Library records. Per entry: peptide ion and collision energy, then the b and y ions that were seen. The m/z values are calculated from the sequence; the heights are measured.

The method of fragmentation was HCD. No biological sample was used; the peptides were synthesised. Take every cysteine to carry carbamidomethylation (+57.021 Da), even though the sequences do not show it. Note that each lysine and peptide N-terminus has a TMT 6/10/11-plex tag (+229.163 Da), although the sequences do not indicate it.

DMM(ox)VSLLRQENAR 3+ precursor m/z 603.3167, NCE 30
175.119=1000 y(1); 246.156=80 y(2); 345.197=900 b(1); 360.199=270 y(3); 387.204=70 y(6)++; 443.746=60 y(7)++; 476.238=130 b(2); 489.242=70 y(4);
500.288=110 y(8)++; 543.804=60 y(9)++; 593.339=300 y(10)++; 596.325=80 b(8)++; 617.300=360 y(5); 623.273=140 b(3); 722.341=80 b(4); 724.876=130 b(10)++;
732.377=140 y(12)++; 781.897=120 b(11)++; 809.373=100 b(5); 817.416=190 b(12)++

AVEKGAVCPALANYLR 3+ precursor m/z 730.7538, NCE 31
175.119=680 y(1); 288.203=60 y(2); 301.207=290 b(1); 400.276=140 b(2); 443.792=140 b(4)++; 459.264=90 y(8)++; 472.302=160 b(5)++; 507.821=510 b(6)++;
529.318=200 b(3); 557.355=740 b(7)++; 636.346=250 y(5); 637.371=1000 b(8)++; 685.897=110 b(9)++; 721.416=880 b(10)++; 749.430=160 y(6); 777.958=310 b(11)++;
813.476=400 b(12)++; 820.468=100 y(7); 831.472=320 y(13)++; 870.498=330 b(13)++; 895.993=180 y(14)++; 917.520=850 y(8); 945.527=290 y(15)++; 952.029=210 b(14)++;
1008.571=410 b(15)++; 1077.551=440 y(9); 1176.619=130 y(10)

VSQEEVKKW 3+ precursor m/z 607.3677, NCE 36
329.239=350 b(1); 416.271=120 b(2); 509.844=250 y(4)++; 544.329=170 b(3); 562.355=250 y(2); 574.366=210 y(5)++; 629.874=250 b(7)++; 638.887=120 y(6)++;
673.372=230 b(4); 702.916=170 y(7)++; 746.432=1000 y(8)++; 802.414=340 b(5); 901.483=180 b(6); 919.613=130 y(3); 1018.681=60 y(4); 1276.767=60 y(6)

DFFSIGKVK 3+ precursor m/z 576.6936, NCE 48
345.197=1000 b(1); 376.276=500 y(1); 445.315=60 y(4)++; 475.344=260 y(2); 492.266=410 b(2); 501.857=20 y(5)++; 545.373=50 y(6)++; 627.368=40 b(7)++;
639.334=250 b(3); 692.442=30 y(8)++; 726.366=290 b(4); 839.450=60 b(5); 889.624=60 y(4); 896.472=50 b(6); 1002.708=20 y(5); 1089.740=20 y(6)

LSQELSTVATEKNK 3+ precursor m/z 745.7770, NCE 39
343.254=651 b(1); 376.276=1000 y(1); 424.292=326 y(3)++; 430.286=302 b(2); 490.319=326 y(2); 539.337=279 y(5)++; 558.345=326 b(3); 574.856=326 y(6)++;
624.390=116 y(7)++; 674.914=93 y(8)++; 687.387=884 b(4); 718.430=163 y(9)++; 774.972=209 y(10)++; 800.472=279 b(5); 847.577=186 y(3); 873.506=93 b(12)++;
887.504=186 b(6); 903.522=116 y(12)++; 930.528=116 b(13)++; 947.038=186 y(13)++; 976.619=116 y(4); 988.551=163 b(7); 1077.667=140 y(5); 1087.620=116 b(8);
1148.704=233 y(6); 1158.657=116 b(9); 1247.772=93 y(7)

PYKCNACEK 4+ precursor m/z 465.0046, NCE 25
333.178=230 y(3)++; 376.276=590 y(1); 424.276=430 b(3)++; 490.286=120 b(2); 504.291=260 b(4)++; 505.318=800 y(2); 561.312=320 b(5)++; 596.831=300 b(6)++;
665.349=1000 y(3); 684.362=100 y(7)++; 736.386=210 y(4)

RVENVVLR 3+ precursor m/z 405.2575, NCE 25
175.119=720 y(1); 193.639=80 b(1)++; 243.674=40 y(4)++; 288.203=380 y(2); 307.695=400 b(3)++; 364.716=150 b(4)++; 365.216=80 y(6)++; 387.271=530 y(3);
414.250=510 b(5)++; 414.751=180 y(7)++; 463.785=1000 b(6)++; 486.340=260 y(4); 520.327=740 b(7)++; 600.383=300 y(5); 729.425=70 y(6); 827.494=50 b(5);
828.494=70 y(7); 926.562=100 b(6)

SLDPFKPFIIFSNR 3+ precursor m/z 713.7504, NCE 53
175.119=424 y(1); 289.162=91 y(2); 317.202=773 b(1); 376.194=136 y(3); 430.286=258 b(2); 523.262=91 y(4); 545.313=1000 b(3); 573.850=167 b(6)++;
622.376=15 b(7)++; 636.346=61 y(5); 642.366=45 b(4); 695.910=30 b(8)++; 749.430=45 y(6); 789.434=45 b(5); 993.552=91 y(8)

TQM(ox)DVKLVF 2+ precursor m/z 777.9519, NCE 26
331.218=60 b(1); 459.276=40 b(2); 589.336=120 b(6)++; 645.878=330 b(7)++; 695.412=1000 b(8)++; 721.339=210 b(4); 735.497=60 y(4); 834.565=300 y(5);
949.592=40 y(6); 1096.627=30 y(7); 1224.686=60 y(8)

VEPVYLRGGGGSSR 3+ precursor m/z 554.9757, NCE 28
175.119=540 y(1); 260.627=10 y(6)++; 262.151=40 y(2); 289.138=20 y(7)++; 329.239=260 b(1); 349.183=20 y(3); 367.189=40 y(8)++; 423.731=60 y(9)++;
458.281=840 b(2); 463.226=70 y(5); 520.247=110 y(6); 543.829=400 b(7)++; 572.340=30 b(8)++; 577.269=570 y(7); 603.323=1000 y(12)++; 654.402=340 b(4);
657.872=80 b(11)++; 667.844=260 y(13)++; 701.388=200 b(12)++; 744.904=400 b(13)++; 817.466=160 b(5); 930.550=40 b(6)